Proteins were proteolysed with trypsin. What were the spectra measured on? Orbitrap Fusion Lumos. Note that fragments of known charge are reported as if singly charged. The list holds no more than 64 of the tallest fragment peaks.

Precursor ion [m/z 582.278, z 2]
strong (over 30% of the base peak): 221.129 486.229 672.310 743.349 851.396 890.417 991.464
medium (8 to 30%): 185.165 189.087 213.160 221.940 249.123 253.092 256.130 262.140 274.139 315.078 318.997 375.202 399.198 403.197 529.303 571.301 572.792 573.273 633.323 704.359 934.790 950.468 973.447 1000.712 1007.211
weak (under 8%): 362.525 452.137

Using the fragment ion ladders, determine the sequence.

At charge 2+, a precursor m/z of 582.278 gives a neutral mass of 1162.541 Da.

Starting from water plus a proton (19.018), the y series reads from the C-terminus:
y2 262.140: +243.122 = maybe D + K, or R + S; order not shown
y3 399.198: +137.058 = H
y4 486.229: +87.031 = S
y5 672.310: +186.081 = W
y6 743.349: +71.039 = A
y7 890.417: +147.068 = F
y8 991.464: +101.047 = T
Last y ion to MH+: 172.08 = maybe A + T; order not shown

These singly charged ions give only part of the sequence: {172.08}TFAWSH{243.122}.

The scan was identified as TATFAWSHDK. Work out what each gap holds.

172.08: TA, 172.085 by calculation
243.122: DK, 243.122 by calculation
Peptide mass: 1162.541 Da (calculated).

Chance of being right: 99%
Fragment matches: 262.140 is y2 +DK, 399.198 is y3 +H, 486.229 is y4 +S, 672.310 is y5 +W, 743.349 is y6 +A, 890.417 is y7 +F, 991.464 is y8 +T, 274.139 is b3 +TAT, 973.447 is y8-18, 256.130 is b3-18, 403.197 is b4-18, 573.273 is prec-18^2, 221.129 is TF-28 internal, 249.123 is TF internal, 253.092 is HD internal